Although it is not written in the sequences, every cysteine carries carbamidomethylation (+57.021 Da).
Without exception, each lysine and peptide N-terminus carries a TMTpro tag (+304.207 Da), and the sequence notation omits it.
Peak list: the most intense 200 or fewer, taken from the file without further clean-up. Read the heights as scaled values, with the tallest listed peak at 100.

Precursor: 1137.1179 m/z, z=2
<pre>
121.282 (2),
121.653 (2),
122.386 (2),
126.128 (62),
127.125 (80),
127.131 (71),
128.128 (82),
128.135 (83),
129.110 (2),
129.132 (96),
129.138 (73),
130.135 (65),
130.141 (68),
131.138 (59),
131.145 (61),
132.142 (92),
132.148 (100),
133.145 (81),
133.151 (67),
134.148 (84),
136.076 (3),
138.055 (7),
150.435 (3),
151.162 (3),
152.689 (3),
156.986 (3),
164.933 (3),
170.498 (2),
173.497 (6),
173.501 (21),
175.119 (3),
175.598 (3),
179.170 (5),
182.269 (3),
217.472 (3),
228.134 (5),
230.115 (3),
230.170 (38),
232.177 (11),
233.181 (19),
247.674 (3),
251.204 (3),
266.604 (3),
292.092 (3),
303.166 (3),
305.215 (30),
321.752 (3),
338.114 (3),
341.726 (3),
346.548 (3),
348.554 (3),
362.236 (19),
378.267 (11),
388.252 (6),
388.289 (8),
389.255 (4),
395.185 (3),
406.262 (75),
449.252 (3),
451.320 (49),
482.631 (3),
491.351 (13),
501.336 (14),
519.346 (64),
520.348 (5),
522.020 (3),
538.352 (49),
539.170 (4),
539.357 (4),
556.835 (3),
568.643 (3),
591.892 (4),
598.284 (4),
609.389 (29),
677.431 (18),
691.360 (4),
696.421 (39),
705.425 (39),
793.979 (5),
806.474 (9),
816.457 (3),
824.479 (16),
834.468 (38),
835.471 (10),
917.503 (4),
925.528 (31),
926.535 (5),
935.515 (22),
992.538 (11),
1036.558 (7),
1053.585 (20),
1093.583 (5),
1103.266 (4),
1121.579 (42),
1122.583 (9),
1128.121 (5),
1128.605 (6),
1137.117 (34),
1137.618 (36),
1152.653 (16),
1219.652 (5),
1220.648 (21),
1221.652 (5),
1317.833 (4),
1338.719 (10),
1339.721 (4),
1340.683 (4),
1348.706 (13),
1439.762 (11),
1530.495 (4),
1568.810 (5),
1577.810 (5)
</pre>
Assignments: 126.128 = reporter, 127.125 = reporter, 127.131 = reporter, 128.128 = reporter, 128.135 = reporter, 129.132 = reporter, 129.138 = reporter, 130.135 = reporter, 130.141 = reporter, 131.138 = reporter, 131.145 = reporter, 132.142 = reporter, 132.148 = reporter, 133.145 = reporter, 133.151 = reporter, 134.148 = reporter, 228.134 = internal-VQ, 230.115 = internal-QT, 305.215 = intact tag, 378.267 = a1, 406.262 = b1, 451.320 = y1, 491.351 = a2, 501.336 = b2-18, 519.346 = b2, 520.348 = b2 isotope, 538.352 = y2, 539.357 = y2 isotope, 609.389 = y3, 677.431 = a3, 696.421 = y4, 705.425 = b3, 806.474 = y5-18, 816.457 = b4-18, 824.479 = y5, 834.468 = b4, 835.471 = b4 isotope, 917.503 = b5-18, 925.528 = y6, 926.535 = y6 isotope, 935.515 = b5, 992.538 = b6, 1036.558 = y7-17, 1053.585 = y7, 1093.583 = a7, 1121.579 = b7, 1122.583 = b7 isotope, 1128.121 = parent-18^2, 1128.605 = parent-17^2, 1137.117 = parent^2, 1137.618 = parent^2 isotope, 1152.653 = y8, 1220.648 = b8, 1221.652 = b8 isotope, 1338.719 = y10, 1339.721 = y10 isotope, 1348.706 = b9, 1439.762 = y11, 1568.810 = y12, 1577.810 = b11
Best hit: TLWETGEVQTQSASK (prob. 99%)
Formula: C87[13C]14H163N21[15N]4O33; Calculated mass: 2272.2196 Da; Mass error: +0.7 ppm; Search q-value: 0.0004; Order not shown by the fragments: none

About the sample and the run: Organism(s): Rattus norvegicus. Recorded for this sample: material: whole brain. Protease: trypsin. MS instrument: Orbitrap Fusion | fragmentation: HCD.